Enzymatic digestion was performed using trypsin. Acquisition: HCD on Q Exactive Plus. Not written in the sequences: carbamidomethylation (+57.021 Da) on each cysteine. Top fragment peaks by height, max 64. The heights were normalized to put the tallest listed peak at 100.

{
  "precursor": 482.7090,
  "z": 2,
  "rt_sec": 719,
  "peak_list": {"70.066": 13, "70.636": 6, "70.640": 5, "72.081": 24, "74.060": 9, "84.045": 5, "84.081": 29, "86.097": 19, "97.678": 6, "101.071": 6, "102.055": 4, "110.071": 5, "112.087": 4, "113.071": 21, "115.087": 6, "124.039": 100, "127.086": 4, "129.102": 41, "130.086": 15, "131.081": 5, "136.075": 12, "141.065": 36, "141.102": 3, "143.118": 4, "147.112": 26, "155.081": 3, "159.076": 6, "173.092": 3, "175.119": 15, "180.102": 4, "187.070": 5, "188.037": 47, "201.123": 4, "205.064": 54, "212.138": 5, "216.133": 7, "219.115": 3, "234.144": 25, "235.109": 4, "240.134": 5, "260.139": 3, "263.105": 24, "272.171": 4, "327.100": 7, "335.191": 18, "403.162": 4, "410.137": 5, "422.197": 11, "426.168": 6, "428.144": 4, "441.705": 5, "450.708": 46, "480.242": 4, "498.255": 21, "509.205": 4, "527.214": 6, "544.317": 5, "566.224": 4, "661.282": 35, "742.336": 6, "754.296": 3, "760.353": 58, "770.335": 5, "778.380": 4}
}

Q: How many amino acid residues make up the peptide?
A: Peptide length = 8 residues.

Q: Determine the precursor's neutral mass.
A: Mass (neutral) 963.403 Da, computed as (m/z − 1.00728) × 2.

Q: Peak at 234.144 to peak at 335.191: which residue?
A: Delta = 101.047; match: threonine (T) (residue mass 101.048).

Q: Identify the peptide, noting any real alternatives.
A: GM[Oxidation]VM[Dioxidation]YTSK
ID confidence: 0.90

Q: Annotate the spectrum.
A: {"760.353": "y6", "205.064": "b2", "450.708": "p-CH4SO^2+", "129.102": "y1-H2O", "141.065": "b2-CH4SO", "661.282": "y5", "84.081": "imm. K-NH3", "147.112": "y1", "234.144": "y2", "72.081": "imm. V", "498.255": "y4", "335.191": "y3", "130.086": "y1-NH3", "136.075": "imm. Y", "74.060": "imm. T", "216.133": "y2-H2O", "426.168": "int VM[Dioxidation]Y", "742.336": "y6-H2O", "527.214": "int VM[Dioxidation]YT", "410.137": "int M[Oxidation]VM[Dioxidation]", "240.134": "b3-CH4SO", "403.162": "b4-CH4SO", "566.224": "b5-CH4SO", "480.242": "y4-H2O", "428.144": "int M[Dioxidation]YT"}